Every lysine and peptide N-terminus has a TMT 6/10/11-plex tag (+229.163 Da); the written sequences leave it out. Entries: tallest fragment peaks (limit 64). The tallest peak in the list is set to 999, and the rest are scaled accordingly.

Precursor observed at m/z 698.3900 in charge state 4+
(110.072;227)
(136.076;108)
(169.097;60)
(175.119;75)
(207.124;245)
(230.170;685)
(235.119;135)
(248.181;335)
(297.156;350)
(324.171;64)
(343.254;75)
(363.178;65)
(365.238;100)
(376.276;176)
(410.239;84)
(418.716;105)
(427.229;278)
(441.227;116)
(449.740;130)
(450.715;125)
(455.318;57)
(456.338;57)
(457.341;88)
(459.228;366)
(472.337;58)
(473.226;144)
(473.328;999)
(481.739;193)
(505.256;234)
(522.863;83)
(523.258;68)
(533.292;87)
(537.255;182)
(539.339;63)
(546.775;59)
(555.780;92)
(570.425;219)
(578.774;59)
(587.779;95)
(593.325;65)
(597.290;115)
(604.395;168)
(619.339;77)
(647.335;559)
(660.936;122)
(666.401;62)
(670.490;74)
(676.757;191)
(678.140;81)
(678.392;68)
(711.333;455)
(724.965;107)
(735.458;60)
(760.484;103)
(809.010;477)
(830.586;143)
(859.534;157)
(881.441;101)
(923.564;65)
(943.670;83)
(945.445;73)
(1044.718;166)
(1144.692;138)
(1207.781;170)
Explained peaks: y_1 +K = 376.28, y_2 +P = 473.33, y_3 +K = 830.59, y_4 +L = 943.67, y_4^2 = 472.34, y_5 +T = 1044.72, y_5^2 = 522.86, y_6 +Y = 1207.78, y_6^2 = 604.40, y_7^2 +L = 660.94, y_8^2 +Q = 724.97, y_9^2 +A = 760.48, y_10^2 +P = 809.01, y_11^2 +T = 859.53, y_12^2 +Q = 923.56, b_3 +YGM(ox) = 597.29, b_4 +N = 711.33, b_6 +PH = 945.45, b_6^2 = 473.23, b_7^2 +Q = 537.26, b_8^2 +T = 587.78, y_2-H2O = 455.32, b_3-CH4SO = 533.29, b_4-CH4SO = 647.34, b_6-CH4SO = 881.44, b_8-H2O^2 = 578.77, a_1 = 365.24, PA internal = 169.10, PH-CO internal = 207.12, PH internal = 235.12, PAQ internal = 297.16, PHQ internal = 363.18, PAQL internal = 410.24, YTLK internal = 735.46, imm H = 110.07, imm Y = 136.08, tag ion = 230.17
Sequence: YGM(ox)NPHQTPAQLYTLKPK
Assignment confidence: confident, 99%
PTMs: oxidation on M3
Matched intensity: 67%
Cleavages seen: 14 of 17
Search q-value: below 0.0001

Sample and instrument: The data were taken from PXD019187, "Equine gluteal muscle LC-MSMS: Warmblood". Biological source: Equus caballus. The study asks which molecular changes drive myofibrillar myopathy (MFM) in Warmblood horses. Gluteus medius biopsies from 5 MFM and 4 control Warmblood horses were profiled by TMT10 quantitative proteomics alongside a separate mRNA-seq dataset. Sample conditions: strain: Warmblood; material: gluteus medius muscle; mixed groups: myofibrillar myopathy and control horses in one TMT10 set; extract: RIPA buffer protein extract, tryptic peptides. Digest: trypsin. Tandem mass spectra were obtained on Q Exactive HF.